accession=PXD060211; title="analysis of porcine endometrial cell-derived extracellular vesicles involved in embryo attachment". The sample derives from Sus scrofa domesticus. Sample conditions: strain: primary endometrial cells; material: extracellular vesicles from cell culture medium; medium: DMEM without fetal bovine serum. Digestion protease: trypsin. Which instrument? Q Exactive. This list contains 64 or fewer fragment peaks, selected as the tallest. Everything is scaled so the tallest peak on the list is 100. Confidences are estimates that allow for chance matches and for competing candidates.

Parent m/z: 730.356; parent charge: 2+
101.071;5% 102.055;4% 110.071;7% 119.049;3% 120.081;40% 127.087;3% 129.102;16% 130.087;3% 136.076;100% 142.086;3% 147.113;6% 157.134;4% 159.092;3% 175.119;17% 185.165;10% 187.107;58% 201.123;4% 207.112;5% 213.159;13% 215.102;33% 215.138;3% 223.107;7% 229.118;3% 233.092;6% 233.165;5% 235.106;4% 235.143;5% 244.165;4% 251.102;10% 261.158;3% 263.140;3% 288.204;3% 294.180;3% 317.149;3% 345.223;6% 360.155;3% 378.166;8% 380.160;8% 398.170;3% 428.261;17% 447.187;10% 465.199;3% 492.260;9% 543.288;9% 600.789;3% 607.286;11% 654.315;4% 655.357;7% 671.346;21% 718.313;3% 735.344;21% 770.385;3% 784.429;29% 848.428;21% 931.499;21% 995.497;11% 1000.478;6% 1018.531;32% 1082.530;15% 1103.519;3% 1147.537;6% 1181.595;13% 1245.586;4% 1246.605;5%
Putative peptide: DVYSFLQDM(+15.99)GLR
Posterior probability: 90%
Molecular formula: C64H98N16O21S
Monoisotopic mass: 1458.6813 Da
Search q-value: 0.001
Residues the ladder does not order: D1-V2
Ion assignments: 175.119 (y1) | 288.204 (y2) | 345.223 (y3) | 492.260 (y4) | 607.286 (y5) | 735.344 (y6) | 848.428 (y7) | 995.497 (y8) | 1082.530 (y9) | 1245.586 (y10) | 215.102 (b2) | 378.166 (b3) | 465.199 (b4) | 428.261 (y4-CH4SO) | 543.288 (y5-CH4SO) | 671.346 (y6-CH4SO) | 718.313 (y6-NH3) | 784.429 (y7-CH4SO) | 931.499 (y8-CH4SO) | 1018.531 (y9-CH4SO) | 1181.595 (y10-CH4SO) | 360.155 (b3-H2O) | 447.187 (b4-H2O) | 187.107 (a2) | 207.112 (int(SF-CO)) | 223.107 (int(YS-CO)) | 233.092 (int(YS-H2O)) | 233.165 (int(FL-CO)) | 235.106 (int(SF)) | 235.143 (int(VY-CO)) | 251.102 (int(YS)) | 261.158 (int(FL)) | 263.140 (int(VY)) | 380.160 (int(YSF-H2O)) | 398.170 (int(YSF)) | 101.071 (immonium Q) | 120.081 (immonium F) | 136.076 (immonium Y)